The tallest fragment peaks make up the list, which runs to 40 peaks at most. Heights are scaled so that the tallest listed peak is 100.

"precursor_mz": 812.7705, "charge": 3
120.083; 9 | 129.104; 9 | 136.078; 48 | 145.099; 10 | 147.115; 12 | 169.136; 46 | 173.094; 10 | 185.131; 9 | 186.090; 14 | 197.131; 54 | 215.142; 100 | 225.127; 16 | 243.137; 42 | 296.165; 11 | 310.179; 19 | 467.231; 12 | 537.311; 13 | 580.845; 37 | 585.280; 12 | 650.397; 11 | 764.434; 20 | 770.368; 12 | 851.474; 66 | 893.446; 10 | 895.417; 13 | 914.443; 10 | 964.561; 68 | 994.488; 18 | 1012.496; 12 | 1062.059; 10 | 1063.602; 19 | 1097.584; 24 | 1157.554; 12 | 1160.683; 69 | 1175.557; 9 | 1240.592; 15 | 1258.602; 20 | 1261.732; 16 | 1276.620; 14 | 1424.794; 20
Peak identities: 129.104 y1-H2O, 136.078 Y immonium, 147.115 y1, 169.136 PV-CO internal, 185.131 LA internal, 186.090 AN internal, 197.131 PV internal, 215.142 a2, 225.127 b2-H2O, 243.137 b2, 296.165 b3-H2O, 310.179 y2, 467.231 b5-H2O, 537.311 y4, 580.845 y10++, 650.397 y5, 764.434 y6, 851.474 y7, 895.417 b8-H2O, 964.561 y8, 994.488 b9-H2O, 1012.496 b9, 1062.059 y18++, 1097.584 y19++, 1157.554 b10-H2O, 1160.683 y10, 1175.557 b10, 1258.602 b11-H2O, 1261.732 y11, 1276.620 b11, 1424.794 y12
Peptide call: ELANGYQHVYTPVLSNLNLYK
Estimated confidence: 99%
Modifications: none
Calculated monoisotopic mass: 2435.2485 Da
Explained intensity: 89%
Cleavages seen: 12 of 20
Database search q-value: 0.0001
Stretches of unproven order: E1-L2, N4-V9, P12-V13, N18-L19

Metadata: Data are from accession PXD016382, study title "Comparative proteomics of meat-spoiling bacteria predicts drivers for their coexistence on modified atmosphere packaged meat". The sample: material: bacterial cells; medium: meat simulation medium; time: exponential growth phase. Protease used: trypsin. Instrument and fragmentation method: Q Exactive HF-X, HCD.